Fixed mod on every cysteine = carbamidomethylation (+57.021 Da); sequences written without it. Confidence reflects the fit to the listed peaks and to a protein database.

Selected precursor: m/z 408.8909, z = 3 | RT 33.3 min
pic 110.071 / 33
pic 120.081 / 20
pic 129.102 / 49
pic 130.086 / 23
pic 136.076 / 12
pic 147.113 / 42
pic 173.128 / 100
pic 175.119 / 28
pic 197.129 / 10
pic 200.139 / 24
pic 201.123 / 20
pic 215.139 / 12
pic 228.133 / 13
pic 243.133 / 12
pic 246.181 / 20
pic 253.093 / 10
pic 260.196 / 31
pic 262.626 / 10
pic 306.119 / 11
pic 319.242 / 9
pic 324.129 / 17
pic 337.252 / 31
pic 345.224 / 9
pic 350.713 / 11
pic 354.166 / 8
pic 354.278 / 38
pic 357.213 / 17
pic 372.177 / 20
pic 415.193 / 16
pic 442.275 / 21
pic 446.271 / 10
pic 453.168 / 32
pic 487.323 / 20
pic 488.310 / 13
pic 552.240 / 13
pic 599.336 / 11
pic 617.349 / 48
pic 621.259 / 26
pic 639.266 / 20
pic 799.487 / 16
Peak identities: y1 (147.113) | y2 (260.196) | y4 (487.323) | b3 (324.129) | b4 (453.168) | b5 (552.240) | b6 (639.266) | y1-H2O (129.102) | y1-NH3 (130.086) | b3-H2O (306.119) | b6-H2O (621.259) | immonium H (110.071)
Peptide call: ADHEVSVNILK
Chance of being right: 0.99
Elemental formula: C53H89N15O18
Calculated mass: 1223.6510 Da
Mass error: -0.1 ppm
Explained intensity: 36%
Bonds covered: 7 of 10
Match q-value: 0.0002

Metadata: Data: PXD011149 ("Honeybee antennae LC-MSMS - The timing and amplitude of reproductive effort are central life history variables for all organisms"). Species sampled: Apis mellifera. Proteins were proteolysed with trypsin. Data acquired on Q Exactive.